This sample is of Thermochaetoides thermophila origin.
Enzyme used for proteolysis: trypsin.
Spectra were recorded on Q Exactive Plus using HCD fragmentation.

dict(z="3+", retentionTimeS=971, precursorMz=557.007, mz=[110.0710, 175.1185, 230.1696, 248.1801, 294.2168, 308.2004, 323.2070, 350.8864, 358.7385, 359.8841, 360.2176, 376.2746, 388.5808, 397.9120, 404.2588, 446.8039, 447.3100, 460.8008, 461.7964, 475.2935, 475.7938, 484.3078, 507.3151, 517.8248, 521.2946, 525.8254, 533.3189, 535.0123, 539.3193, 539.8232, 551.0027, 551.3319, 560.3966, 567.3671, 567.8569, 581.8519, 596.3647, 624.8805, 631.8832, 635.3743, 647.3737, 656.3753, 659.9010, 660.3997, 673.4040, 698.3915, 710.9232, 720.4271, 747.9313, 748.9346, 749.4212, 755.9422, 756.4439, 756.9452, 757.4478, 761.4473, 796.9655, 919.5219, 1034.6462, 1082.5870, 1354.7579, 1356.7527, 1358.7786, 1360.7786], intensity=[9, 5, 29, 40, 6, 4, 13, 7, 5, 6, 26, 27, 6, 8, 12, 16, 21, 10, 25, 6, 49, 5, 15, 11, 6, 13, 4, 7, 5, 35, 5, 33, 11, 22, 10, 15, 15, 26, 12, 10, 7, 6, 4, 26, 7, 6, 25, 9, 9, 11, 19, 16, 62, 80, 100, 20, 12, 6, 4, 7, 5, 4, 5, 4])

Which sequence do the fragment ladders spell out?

Precursor neutral mass is 1667.999 Da (m/z 557.007, charge state 3+).

y series, read from the C-terminus, starting from water plus a proton (19.018):
y1 376.2746: +357.2568 = K(+229.16)
y2 507.3151: +131.0405 = M
y3 635.3743: +128.0592 = Q
y4 749.4212: +114.0469 = N
y6 919.5219: +170.1007 = tentatively A + V, or G + L/I, order unknown
y7 1082.5870: +163.0651 = Y
Gap between the last y ion and the whole peptide (MH+): 586.42 = K(+229.16) with the terminal +229.16

Putting the steps together: (+229.16)-K(+229.16)Y[170.1007 Da]NQMK(+229.16). This is not a full sequence.

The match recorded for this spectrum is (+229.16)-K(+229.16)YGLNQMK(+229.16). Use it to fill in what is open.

The gap of 170.1007 is GL, calculated 170.106.
Calculated mass 1668.000 Da; observed 1667.999 Da.

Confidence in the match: 99%
Peak identities: [(230.1696, "cleaved tag"), (294.2168, "b1(2+)"), (376.2746, "y1"), (404.2588, "b3(2+)"), (460.8008, "b4(2+)"), (507.3151, "y2"), (517.8248, "b5(2+)"), (551.0027, "prec-H2O(3+)"), (551.3319, "prec-NH3(3+)"), (581.8519, "b6(2+)"), (635.3743, "y3"), (647.3737, "b7(2+)"), (749.4212, "y4"), (919.5219, "y6"), (1034.6462, "b5"), (1082.5870, "y7")]